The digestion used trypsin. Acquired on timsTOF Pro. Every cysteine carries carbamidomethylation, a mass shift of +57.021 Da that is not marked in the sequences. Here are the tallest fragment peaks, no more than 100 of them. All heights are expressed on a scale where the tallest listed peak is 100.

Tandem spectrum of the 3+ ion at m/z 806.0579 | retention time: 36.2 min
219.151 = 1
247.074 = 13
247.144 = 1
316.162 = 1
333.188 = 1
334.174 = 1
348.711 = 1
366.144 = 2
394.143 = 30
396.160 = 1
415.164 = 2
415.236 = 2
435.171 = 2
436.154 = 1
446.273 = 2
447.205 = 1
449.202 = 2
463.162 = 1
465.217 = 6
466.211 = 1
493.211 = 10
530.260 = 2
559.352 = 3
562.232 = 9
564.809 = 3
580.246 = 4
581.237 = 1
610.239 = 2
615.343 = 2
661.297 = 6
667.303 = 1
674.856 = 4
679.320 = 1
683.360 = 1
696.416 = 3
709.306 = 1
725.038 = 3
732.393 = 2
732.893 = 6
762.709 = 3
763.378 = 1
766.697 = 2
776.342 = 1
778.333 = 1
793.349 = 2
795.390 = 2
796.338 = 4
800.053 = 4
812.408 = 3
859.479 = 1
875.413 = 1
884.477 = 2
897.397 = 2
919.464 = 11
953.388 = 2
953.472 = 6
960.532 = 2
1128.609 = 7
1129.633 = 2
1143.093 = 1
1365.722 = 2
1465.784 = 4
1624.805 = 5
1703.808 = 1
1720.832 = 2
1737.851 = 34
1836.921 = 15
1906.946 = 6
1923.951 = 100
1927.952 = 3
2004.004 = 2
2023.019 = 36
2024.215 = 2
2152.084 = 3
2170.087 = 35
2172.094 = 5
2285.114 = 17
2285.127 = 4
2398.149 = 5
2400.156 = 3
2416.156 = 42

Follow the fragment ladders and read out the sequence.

The precursor sits at m/z 806.0579 with charge 3+, so the neutral mass is 2415.152 Da.

Series: y; read from: C-terminus; start: water plus a proton (19.018):
y(n) 333.188: +314.170 = perhaps K + W (order unknown)
y(n) 446.273: +113.085 = L/I
y(n) 559.352: +113.079 = L/I
y(n) 696.416: +137.064 = H
y(n) 859.479: +163.063 = Y
y(n) 960.532: +101.053 = T
y(n) 1128.609: +168.077 = perhaps A + P (order unknown)
y(n) 1737.851: +609.242 = unidentified residues
y(n) 1836.921: +99.070 = V
y(n) 1923.951: +87.030 = S
y(n) 2023.019: +99.068 = V
y(n) 2170.087: +147.068 = F
y(n) 2285.114: +115.027 = D
Step from the final y ion to the whole peptide (MH+): 131.05 = M

Beginning at a proton (1.007), read the b ions from the N-terminus:
b2 247.074: +246.067 = perhaps D + M (order unknown)
b3 394.143: +147.069 = F
b4 493.211: +99.068 = V
b5 580.246: +87.035 = S
b6 679.320: +99.074 = V
b7 793.349: +114.029 = N
b8 953.388: +160.039 = C(+57.02)

From b 953.388, y 1128.609 and the neutral mass: 335.17 = unidentified residues

These singly charged ions give only part of the sequence: MDFVSVNC(335.17 Da)(168.077 Da)TYHLL(314.170 Da). Each L may be isoleucine.

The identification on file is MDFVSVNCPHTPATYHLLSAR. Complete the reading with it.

The gap of 335.17 is PHT, calculated 335.159.
The gap of 168.077 is PA, calculated 168.090.
The gap of 314.170 is SAR, calculated 314.170.
Total: 2415.146 Da calculated, 2415.152 Da from the precursor.

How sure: 99%
Fragment annotation: internal FV-CO (219.151), b_2 (247.074), internal FV (247.144), y_3-NH3 (316.162), y_3 (333.188), internal FVS (334.174), y_6++ (348.711), a_3 (366.144), b_3 (394.143), y_4 (446.273), internal DFVS (449.202), a_4 (465.217), b_4 (493.211), y_5 (559.352), b_5-H2O (562.232), y_10++ (564.809), b_5 (580.246), y_11++ (615.343), b_6-H2O (661.297), y_12-H2O++ (674.856), b_6 (679.320), y_6 (696.416), y_13++ (732.393), b_7 (793.349), precursor-H2O+++ (800.053), y_14++ (812.408), y_7 (859.479), b_8 (953.388), y_17-H2O++ (953.472), y_8 (960.532), y_10 (1128.609), y_15-NH3 (1720.832), y_15 (1737.851), y_16 (1836.921), y_17-NH3 (1906.946), y_17 (1923.951), y_18 (2023.019), y_19-H2O (2152.084), y_19 (2170.087), y_20 (2285.114), precursor (2416.156)